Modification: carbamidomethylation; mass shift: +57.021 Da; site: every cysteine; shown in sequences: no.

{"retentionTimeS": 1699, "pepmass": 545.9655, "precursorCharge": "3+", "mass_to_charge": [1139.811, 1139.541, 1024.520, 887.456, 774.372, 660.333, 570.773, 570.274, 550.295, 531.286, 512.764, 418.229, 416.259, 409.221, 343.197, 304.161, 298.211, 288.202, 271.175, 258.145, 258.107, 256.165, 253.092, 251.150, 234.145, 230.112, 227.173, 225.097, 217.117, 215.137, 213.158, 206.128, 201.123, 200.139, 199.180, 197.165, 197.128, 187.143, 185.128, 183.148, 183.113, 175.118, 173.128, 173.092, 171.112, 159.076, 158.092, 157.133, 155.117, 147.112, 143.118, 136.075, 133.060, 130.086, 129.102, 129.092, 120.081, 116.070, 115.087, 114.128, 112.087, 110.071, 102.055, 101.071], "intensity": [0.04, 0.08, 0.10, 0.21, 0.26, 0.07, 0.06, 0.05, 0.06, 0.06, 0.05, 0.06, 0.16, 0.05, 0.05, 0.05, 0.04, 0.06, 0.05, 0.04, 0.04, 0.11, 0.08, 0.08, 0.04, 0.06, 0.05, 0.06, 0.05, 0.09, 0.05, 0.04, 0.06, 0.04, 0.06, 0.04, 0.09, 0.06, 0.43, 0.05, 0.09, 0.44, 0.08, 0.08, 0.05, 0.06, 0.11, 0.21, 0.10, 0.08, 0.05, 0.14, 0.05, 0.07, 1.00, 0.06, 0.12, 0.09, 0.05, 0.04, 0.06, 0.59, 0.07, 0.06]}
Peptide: KALAIDHLNEDQLR [very high, 99%]
Modified residues: none
Elemental formula: C70H118N22O23
Calculated mass: 1634.8740 Da
Matched intensity: 41%
Source protein: Troponin T, cardiac muscle (Tnnt2, P50752)
Location: 230-243
Organism: Mus musculus
Observed mass: 1634.875 Da
Peaks accounted for: 101.071 imm Q | 102.055 imm E | 110.071 imm H | 112.087 imm R-NH3 | 158.092 y1-NH3 | 175.118 y1 | 183.113 b2-NH3 | 200.139 b2 | 256.165 ALA internal | 271.175 y2-NH3 | 288.202 y2 | 298.211 LAI internal | 416.259 y3 | 512.764 y8(2+) | 531.286 y4 | 570.274 y9(2+) | 570.773 y9(2+) 13C | 660.333 y5 | 774.372 y6 | 887.456 y7 | 1024.520 y8 | 1139.541 y9

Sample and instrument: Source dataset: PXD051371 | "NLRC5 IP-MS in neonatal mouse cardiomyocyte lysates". The sample was obtained from Mus musculus. The digest was prepared with trypsin. The peptide ions were fragmented by HCD; the mass spectrometer was Q Exactive HF.